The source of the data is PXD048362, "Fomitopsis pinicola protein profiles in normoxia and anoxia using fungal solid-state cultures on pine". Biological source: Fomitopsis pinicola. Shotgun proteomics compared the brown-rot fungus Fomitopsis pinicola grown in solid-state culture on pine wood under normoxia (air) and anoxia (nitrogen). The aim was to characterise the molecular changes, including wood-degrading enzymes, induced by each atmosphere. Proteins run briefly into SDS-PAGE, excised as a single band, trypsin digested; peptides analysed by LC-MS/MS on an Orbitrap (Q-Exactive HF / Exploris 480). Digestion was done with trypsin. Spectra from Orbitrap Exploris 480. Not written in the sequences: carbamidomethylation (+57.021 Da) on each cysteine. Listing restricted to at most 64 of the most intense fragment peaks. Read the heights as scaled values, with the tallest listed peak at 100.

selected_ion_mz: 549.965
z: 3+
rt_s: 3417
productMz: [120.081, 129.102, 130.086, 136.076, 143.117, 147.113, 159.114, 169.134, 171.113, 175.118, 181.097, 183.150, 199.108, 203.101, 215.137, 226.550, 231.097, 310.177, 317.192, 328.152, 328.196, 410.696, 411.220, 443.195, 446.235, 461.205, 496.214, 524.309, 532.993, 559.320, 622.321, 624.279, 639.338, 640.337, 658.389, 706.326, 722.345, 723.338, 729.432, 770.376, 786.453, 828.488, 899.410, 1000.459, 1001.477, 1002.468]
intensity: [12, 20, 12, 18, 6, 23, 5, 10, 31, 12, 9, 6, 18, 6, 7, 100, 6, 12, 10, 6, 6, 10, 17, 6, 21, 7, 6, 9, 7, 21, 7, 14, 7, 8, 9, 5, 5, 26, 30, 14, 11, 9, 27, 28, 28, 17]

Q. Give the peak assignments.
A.
175.118 → y1
317.192 → y3
446.235 → y4
559.320 → y5
658.389 → y6
729.432 → y7
828.488 → y8
496.214 → b5
624.279 → b6
723.338 → b7
410.696 → b8^2
706.326 → b7-NH3

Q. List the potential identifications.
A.
#1 SDGHVQVPVAVLEAAR, probability 99%

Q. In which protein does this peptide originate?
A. threonine synthase (FOMPIDRAFT_1035557, S8EFZ7, Fomitopsis schrenkii), residues 379 to 394.

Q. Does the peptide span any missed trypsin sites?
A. No site was missed.

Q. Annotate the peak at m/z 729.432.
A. The annotation at m/z 729.432 is y7, which stands for the last 7 residues (AVLEAAR), charge 1+.